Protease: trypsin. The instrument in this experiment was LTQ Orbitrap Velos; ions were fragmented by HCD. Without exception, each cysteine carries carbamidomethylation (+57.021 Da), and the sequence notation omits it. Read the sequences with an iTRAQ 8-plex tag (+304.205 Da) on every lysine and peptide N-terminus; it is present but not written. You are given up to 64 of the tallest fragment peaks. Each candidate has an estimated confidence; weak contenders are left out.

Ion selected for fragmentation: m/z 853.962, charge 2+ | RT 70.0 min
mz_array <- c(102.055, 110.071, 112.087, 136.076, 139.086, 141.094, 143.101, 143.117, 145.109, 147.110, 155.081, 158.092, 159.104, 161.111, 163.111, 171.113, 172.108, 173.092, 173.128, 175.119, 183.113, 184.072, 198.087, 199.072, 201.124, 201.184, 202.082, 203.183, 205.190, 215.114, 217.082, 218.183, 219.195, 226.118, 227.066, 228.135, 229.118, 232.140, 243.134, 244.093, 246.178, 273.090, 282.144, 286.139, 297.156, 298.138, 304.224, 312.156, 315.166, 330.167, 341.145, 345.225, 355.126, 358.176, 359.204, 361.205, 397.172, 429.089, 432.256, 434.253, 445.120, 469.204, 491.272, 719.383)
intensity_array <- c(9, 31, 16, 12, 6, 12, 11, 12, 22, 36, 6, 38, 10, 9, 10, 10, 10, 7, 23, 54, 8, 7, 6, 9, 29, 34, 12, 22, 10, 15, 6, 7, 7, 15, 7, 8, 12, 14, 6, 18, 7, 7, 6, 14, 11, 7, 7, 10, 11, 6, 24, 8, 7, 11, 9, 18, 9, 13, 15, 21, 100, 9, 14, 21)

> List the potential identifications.
* EGLDINSLESLGR [near certain]

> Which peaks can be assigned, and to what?
102.055  immonium E
112.087  immonium R-NH3
158.092  y1-NH3
175.119  y1
215.114  y2-NH3
232.140  y2
286.139  int GLD
297.156  int INS-H2O
312.156  int SLE-H2O
315.166  int INS
330.167  int SLE
345.225  y3
432.256  y4
434.253  b1
491.272  b2
719.383  b4

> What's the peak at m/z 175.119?
It is y1 at m/z 175.119: the last residue (R), charge 1+.

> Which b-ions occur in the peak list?
b1, b2 and b4.

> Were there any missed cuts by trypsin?
No site was missed.